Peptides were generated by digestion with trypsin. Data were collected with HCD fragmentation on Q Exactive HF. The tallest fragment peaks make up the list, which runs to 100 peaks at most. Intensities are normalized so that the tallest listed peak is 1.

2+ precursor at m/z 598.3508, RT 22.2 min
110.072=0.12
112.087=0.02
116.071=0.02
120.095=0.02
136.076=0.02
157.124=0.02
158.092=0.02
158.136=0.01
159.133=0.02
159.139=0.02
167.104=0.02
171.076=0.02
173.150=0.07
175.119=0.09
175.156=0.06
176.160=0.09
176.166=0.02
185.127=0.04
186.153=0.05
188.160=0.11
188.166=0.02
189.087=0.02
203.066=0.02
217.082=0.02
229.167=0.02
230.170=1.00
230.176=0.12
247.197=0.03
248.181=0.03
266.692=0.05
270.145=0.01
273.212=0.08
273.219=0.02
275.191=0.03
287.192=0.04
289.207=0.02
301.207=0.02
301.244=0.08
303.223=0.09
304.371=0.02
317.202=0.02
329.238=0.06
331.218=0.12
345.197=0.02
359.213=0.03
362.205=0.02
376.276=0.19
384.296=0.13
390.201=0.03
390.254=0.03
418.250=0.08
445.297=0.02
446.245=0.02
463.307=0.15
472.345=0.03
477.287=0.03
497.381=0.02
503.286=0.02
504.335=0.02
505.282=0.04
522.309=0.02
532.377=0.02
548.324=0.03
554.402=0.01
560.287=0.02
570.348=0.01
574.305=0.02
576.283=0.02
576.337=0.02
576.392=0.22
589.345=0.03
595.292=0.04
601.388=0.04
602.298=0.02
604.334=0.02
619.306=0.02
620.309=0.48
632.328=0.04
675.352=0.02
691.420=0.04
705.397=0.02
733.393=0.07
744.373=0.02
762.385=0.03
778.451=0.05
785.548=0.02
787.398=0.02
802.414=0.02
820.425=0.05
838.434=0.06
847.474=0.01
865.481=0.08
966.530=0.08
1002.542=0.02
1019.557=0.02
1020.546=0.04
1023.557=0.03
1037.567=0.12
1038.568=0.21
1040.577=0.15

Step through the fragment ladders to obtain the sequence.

With m/z 598.3508 and charge 2+, the precursor has a neutral mass of 1194.687 Da.

Start at 19.018 (water plus a proton) and follow the y series from the C-terminus:
y1 376.276: +357.258 = K(+229.16)
y2 463.307: +87.031 = S
y3 576.392: +113.085 = L/I
y4 691.420: +115.028 = D
y5 778.451: +87.031 = S
y6 865.481: +87.030 = S
Remainder from the last y ion to MH+: 330.21 = T with the terminal +229.16

Take a proton (1.007) as the start and read the b series from the N-terminus:
b1 331.218: +330.211 = T with the terminal +229.16
b2 418.250: +87.032 = S
b3 505.282: +87.032 = S
b4 620.309: +115.027 = D
b5 733.393: +113.084 = L/I
b6 820.425: +87.032 = S
Delta mass, final b ion to full peptide (MH+ minus water): 357.26 = K(+229.16)

The spectrum matches [TMT6plex]-TSSDLSK[TMT6plex], whose calculated mass is 1194.686 Da. The steps do not tell L from I, so the letters chosen there are not shown by the ladders.

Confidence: 0.99
Peaks accounted for:
  376.276 y1
  463.307 y2
  576.392 y3
  691.420 y4
  778.451 y5
  865.481 y6
  331.218 b1
  418.250 b2
  505.282 b3
  620.309 b4
  733.393 b5
  820.425 b6
  445.297 y2-H2O
  847.474 y6-H2O
  602.298 b4-H2O
  802.414 b6-H2O
  303.223 a1
  390.254 a2
  477.287 a3
  705.397 a5
  589.345 parent-H2O²⁺
  230.170 intact tag